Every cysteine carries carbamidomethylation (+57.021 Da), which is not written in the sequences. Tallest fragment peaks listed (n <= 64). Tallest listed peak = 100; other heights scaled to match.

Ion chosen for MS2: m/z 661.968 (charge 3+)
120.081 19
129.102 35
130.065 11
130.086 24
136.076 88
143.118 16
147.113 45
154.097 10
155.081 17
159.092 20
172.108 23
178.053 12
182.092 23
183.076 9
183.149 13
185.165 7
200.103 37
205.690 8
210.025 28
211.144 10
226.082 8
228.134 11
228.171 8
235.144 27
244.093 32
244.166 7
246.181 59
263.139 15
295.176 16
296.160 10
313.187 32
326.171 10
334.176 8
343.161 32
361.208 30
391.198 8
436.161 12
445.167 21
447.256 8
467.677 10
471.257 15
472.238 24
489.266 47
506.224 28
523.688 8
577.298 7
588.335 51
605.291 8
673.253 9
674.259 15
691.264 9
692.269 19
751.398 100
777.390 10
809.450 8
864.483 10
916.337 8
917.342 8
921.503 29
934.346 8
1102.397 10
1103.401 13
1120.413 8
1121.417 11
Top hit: QAIPLDENEGIYVQDVK plus an iron(III) ion in place of three protons (+52.911 Da), site not determined (prob. 90%)
Protein: Major vault protein (MVP, Q14764); Residues: 378-394; Taxon: Homo sapiens
Peak labels: 129.102 y1-H2O; 130.086 y1-NH3; 136.076 imm Y; 147.113 y1; 172.108 a2; 182.092 b2-H2O; 183.076 b2-NH3; 183.149 int IP-CO; 200.103 b2; 211.144 int IP; 226.082 int EN-H2O; 228.134 int VQ; 228.171 y2-H2O; 235.144 int YV-CO; 244.093 int EN; 246.181 y2; 263.139 int YV; 295.176 b3-H2O; 296.160 b3-NH3; 313.187 b3; 334.176 int GIY; 343.161 int VQD; 361.208 y3; 391.198 int YVQ; 471.257 y4-H2O; 472.238 y4-NH3; 489.266 y4; 506.224 int YVQD; 588.335 y5; 673.253 b6-H2O; 691.264 b6; 751.398 y6; 864.483 y7; 916.337 b8-H2O; 917.342 b8-H2O 13C; 921.503 y8; 934.346 b8; 1102.397 b10-H2O; 1103.401 b10-H2O 13C; 1120.413 b10; 1121.417 b10 13C

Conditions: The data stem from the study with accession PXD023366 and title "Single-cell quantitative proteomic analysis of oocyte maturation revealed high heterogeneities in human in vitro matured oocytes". The material is from Homo sapiens. Single-cell label-free proteomics compared human oocytes at the germinal vesicle (immature) stage with metaphase II oocytes matured in vitro or in vivo, to describe protein changes during maturation and heterogeneity of in vitro matured oocytes. Several oocytes were often taken from the same donor. Sample conditions: material: oocyte (single cell); time: metaphase II; treatment: in vivo maturation. Proteolysis was carried out with trypsin. Spectra were acquired by HCD fragmentation; the instrument was Q Exactive HF.